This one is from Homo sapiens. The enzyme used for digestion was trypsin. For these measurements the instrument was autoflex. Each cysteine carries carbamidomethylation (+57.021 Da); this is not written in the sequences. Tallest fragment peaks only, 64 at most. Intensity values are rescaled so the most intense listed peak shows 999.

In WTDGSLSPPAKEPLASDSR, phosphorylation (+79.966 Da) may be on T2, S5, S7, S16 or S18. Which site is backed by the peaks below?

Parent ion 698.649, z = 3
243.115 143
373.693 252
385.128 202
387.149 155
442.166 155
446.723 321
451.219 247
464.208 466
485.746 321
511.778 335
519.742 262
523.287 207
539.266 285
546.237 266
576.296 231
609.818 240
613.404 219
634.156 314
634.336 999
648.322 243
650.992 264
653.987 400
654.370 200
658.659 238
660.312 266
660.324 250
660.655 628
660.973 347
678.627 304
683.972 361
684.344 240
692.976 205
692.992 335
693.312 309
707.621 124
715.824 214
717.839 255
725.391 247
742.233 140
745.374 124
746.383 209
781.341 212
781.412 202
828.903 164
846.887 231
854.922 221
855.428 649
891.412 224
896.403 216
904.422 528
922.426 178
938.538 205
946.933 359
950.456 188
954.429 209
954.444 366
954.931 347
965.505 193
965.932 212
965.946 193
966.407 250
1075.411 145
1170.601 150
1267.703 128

There is a fit between b6 at 660.312 and y13++ at 717.839 and S7, and none between b6 at 660.312 and y13++ at 717.839 and S5. Fits S7, not T2: b6 at 660.312 and y13++ at 717.839. A modification at S7 accounts for y4 at 464.208, y12++ at 634.336 and y6 at 648.322, whereas one at S16 does not. Result: site S7, WTDGSLS(ph)PPAKEPLASDSR.

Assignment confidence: 98%
Fragment matches:
* 442.17 = b4-H2O
* 464.21 = y4
* 523.29 = int. PPAKE
* 634.34 = y12++
* 648.32 = y6
* 660.31 = b6
* 692.98 = parent-NH3+++
* 693.31 = parent-NH3+++ isotope
* 717.84 = y13++
* 725.39 = y14-H3PO4++
* 745.37 = y7
* 854.92 = y17-H3PO4++
* 954.44 = y18++
* 1170.60 = y11